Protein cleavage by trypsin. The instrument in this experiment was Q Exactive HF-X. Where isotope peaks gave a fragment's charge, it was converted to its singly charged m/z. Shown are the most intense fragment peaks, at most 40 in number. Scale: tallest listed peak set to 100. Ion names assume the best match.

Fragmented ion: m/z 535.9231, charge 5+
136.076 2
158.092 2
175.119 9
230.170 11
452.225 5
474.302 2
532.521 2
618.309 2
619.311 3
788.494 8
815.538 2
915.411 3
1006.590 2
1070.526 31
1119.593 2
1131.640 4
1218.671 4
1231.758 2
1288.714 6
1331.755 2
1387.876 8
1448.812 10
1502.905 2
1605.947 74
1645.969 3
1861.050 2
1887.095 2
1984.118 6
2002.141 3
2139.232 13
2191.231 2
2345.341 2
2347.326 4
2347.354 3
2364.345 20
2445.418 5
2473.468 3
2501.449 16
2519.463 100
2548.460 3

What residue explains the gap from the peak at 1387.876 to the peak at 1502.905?
The peaks are 115.029 apart, matching aspartate (D) with residue mass 115.027.

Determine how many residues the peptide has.
It has 16 residues.

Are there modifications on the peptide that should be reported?
Yes (a TMT 6/10/11-plex tag on the N-terminus, a TMT 6/10/11-plex tag on K2, a TMT 6/10/11-plex tag on K8 and a TMT 6/10/11-plex tag on K15).

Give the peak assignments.
  175.119 y1+
  788.494 y6+
  1387.876 y9+
  1502.905 y10+
  1861.050 y13+
  2347.354 y15+
  815.538 b3+
  1288.714 b7+
  1645.969 b8+
  2002.141 b12+
  158.092 y1-NH3+
  1984.118 b12-H2O+
  532.521 prec-NH3^5
  230.170 whole tag

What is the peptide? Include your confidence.
[TMT6plex]-VK[TMT6plex]ETQEDK[TMT6plex]LEGGAAK[TMT6plex]R
Certainty: 99%

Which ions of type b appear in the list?
b3, b7, b8 and b12.

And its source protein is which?
Band 4.1-like protein 2 (EPB41L2, O43491), residues 177 to 192.

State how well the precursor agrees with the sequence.
The theoretical m/z is 535.9231, which gives an error of +0.1 ppm.

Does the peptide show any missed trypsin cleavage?
3, namely after K2, K8 and K15.